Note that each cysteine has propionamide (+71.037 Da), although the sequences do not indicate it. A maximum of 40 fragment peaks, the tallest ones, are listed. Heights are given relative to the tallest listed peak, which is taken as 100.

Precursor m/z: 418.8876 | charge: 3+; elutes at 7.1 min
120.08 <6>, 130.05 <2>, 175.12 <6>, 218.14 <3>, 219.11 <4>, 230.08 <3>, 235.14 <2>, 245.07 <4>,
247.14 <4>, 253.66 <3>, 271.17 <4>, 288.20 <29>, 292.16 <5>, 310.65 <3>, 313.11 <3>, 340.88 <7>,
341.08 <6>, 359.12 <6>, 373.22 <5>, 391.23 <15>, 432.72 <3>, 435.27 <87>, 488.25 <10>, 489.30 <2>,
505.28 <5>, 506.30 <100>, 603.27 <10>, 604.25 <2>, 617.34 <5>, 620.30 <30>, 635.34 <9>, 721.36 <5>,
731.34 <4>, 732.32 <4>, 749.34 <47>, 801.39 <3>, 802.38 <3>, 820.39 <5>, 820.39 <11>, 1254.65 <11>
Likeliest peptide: KYVNDEAFIR
Confidence in the match: firm, 99%
Mods: none
Order not shown by the fragments: K1-Y2
Ions assigned:
y_1+	175.12
y_2+	288.20
y_3+	435.27
y_3++	218.14
y_4+	506.30
y_4++	253.66
y_7++	432.72
b_2+	292.16
b_3+	391.23
b_4+	505.28
b_5+	620.30
b_5++	310.65
b_6+	749.34
b_7+	820.39
y_2-NH3+	271.17
y_5-H2O+	617.34
b_3-H2O+	373.22
b_4-NH3+	488.25
b_5-NH3+	603.27
b_6-H2O+	731.34
b_6-NH3+	732.32
b_7-H2O+	802.38
parent+	1254.65
internal-NDE	359.12
F immonium	120.08

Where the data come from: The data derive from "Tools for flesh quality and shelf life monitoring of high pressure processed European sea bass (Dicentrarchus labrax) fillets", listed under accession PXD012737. Sample: Dicentrarchus labrax. Recorded for this sample: run type: pooled QC. Protease for the digest: trypsin. Measurements were performed with TripleTOF 5600 as the instrument.